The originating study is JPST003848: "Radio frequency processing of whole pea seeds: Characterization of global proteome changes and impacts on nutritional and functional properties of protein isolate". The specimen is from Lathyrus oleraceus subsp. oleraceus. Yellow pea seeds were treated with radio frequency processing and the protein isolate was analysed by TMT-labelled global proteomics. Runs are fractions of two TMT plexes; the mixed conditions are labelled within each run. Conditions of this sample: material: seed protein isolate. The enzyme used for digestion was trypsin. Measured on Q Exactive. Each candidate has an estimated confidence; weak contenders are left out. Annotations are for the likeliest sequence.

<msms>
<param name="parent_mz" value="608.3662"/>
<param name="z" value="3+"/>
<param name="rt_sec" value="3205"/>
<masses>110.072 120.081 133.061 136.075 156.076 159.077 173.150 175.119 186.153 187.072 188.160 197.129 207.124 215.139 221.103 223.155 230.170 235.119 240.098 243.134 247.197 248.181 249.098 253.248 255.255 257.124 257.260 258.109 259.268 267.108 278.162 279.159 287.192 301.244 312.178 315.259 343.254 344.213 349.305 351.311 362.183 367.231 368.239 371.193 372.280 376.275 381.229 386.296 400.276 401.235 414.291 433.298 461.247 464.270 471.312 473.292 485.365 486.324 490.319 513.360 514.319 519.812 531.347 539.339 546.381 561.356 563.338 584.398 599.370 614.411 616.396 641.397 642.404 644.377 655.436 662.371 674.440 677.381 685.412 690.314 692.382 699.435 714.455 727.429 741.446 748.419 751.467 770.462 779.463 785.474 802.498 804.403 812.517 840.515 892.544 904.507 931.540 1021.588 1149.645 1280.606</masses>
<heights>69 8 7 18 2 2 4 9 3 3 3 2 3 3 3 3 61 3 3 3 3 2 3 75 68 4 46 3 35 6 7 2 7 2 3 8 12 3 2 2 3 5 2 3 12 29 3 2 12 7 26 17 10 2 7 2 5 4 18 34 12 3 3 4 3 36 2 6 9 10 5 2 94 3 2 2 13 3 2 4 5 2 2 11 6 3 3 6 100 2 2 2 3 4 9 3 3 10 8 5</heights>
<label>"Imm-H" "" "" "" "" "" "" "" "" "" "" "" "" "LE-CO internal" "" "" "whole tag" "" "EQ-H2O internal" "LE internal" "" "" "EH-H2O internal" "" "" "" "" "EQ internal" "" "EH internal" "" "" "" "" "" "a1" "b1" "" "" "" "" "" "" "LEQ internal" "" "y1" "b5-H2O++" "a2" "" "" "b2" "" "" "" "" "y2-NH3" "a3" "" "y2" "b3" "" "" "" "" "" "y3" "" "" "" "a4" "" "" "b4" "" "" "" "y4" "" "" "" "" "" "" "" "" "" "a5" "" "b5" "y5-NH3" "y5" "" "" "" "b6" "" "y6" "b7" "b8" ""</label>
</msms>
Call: [TMT6plex]-IAVEHLEQIANK[TMT6plex]
Certainty: 0.99
Lower-ranked matches: none
Elemental formula: C76[13C]8H141N19[15N]2O23; Calculated monoisotopic mass: 1822.0718 Da; Share of listed intensity explained: 52%; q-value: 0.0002; Residues whose order the peaks leave open: none
Probably mixed in: [TMT6plex]-GINQVYIIGGDGTQR (3+), giving 175.12 -> y1 | 400.28 -> b2 | 461.25 -> y4 | 514.32 -> b3 | 690.31 -> y7 | 741.45 -> b5 | 904.51 -> b6